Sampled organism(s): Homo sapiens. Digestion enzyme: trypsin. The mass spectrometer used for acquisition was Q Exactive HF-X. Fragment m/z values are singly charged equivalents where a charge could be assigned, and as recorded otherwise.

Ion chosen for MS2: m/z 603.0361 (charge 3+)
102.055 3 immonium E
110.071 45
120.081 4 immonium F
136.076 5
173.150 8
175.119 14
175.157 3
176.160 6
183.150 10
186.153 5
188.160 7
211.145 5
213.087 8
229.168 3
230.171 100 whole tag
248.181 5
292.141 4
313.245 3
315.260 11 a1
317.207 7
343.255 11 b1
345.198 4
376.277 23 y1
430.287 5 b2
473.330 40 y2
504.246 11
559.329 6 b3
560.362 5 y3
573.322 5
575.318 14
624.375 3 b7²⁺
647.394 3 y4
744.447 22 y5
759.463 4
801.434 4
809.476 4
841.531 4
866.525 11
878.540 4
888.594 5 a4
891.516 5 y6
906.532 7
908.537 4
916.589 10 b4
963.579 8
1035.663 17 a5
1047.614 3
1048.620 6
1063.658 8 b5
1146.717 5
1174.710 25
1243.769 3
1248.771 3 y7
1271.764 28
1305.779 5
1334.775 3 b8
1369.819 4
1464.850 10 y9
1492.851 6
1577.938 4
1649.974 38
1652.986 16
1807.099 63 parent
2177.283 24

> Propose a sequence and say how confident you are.
  (tmt)-ISEK(tmt)FPSSPK(tmt)	very strong, 99%